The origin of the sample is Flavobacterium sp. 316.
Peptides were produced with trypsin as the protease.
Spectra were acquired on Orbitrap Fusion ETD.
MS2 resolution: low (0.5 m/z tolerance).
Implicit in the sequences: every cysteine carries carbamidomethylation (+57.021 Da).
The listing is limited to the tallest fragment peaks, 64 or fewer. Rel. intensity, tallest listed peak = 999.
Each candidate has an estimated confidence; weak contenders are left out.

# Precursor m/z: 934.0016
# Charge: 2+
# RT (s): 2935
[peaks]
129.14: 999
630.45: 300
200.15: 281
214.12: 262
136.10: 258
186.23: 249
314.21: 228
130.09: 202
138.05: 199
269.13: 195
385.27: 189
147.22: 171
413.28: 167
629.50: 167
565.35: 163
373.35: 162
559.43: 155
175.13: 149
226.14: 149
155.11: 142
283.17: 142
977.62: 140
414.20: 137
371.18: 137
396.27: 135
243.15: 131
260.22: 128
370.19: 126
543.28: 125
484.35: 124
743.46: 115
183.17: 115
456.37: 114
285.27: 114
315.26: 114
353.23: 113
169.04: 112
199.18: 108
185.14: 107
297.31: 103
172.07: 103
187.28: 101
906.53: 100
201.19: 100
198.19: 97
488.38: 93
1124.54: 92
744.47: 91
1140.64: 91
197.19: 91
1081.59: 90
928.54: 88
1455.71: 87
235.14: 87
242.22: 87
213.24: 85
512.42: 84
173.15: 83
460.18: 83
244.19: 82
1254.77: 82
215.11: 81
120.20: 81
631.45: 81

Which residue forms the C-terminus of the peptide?
Lysine, symbol K.

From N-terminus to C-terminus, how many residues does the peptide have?
It has 17 residues.

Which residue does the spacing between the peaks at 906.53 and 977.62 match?
The spacing comes out at 71.09. That corresponds to alanine (A), residue mass 71.04.

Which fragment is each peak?
y1-H2O 129.14
Y immonium 136.10
y1 147.22
b2-NH3 183.17
b2 200.15
y2-H2O 242.22
y2 260.22
b3-NH3 297.31
b3 314.21
y3 373.35
a4 385.27
b4-NH3 396.27
b4 413.28
a5 456.37
b5 484.35
y4 488.38
y5 559.43
y6 630.45
y6 iso1 631.45
y7 743.46
y8 906.53
y9 977.62
b10 1124.54
y10 1140.64
y11 1254.77

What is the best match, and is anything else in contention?
AKNVAENYAYIAADLIK (almost certain)

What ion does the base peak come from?
m/z 129.14 is assigned as y1-H2O, that is, the last residue (K), charge 1+ after loss of water.

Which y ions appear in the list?
y1, y2, y3, y4, y5, y6, y7, y8, y9, y10 and y11.